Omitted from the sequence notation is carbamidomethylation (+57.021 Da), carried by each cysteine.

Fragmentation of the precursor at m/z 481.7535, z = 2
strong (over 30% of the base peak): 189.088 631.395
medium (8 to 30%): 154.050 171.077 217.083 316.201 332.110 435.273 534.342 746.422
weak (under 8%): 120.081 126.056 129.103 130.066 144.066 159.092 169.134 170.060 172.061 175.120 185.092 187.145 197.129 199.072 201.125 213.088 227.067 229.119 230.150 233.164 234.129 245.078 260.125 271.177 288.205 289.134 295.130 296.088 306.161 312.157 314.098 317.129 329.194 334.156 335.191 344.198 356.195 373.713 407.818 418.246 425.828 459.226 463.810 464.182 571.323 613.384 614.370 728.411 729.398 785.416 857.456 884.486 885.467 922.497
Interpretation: SEDPVFLR
Confidence in the match: 99%
PTMs: none; Formula: C43H67N11O14; Theoretical neutral mass: 961.4869 Da; Error: +5.8 ppm; Explained intensity: 77%; Bonds covered: 6 of 7; Species: Homo sapiens; Neutral mass: 961.492 Da; Residues the ladder does not order: S1-E2
Peak labels:
175.120 → y(1)
288.205 → y(2)
435.273 → y(3)
534.342 → y(4)
631.395 → y(5)
316.201 → y(5)++
746.422 → y(6)
373.713 → y(6)++
217.083 → b(2)
332.110 → b(3)
271.177 → y(2)-NH3
418.246 → y(3)-NH3
614.370 → y(5)-NH3
728.411 → y(6)-H2O
729.398 → y(6)-NH3
857.456 → y(7)-H2O
199.072 → b(2)-H2O
314.098 → b(3)-H2O
189.088 → a(2)
169.134 → PV-CO internal
185.092 → DP-CO internal
197.129 → PV internal
213.088 → DP internal
227.067 → ED-H2O internal
245.078 → ED internal
312.157 → DPV internal
344.198 → PVF internal
459.226 → DPVF internal
120.081 → imm F

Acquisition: In terms of species, the sample is from Homo sapiens. The peptide ions were fragmented by HCD.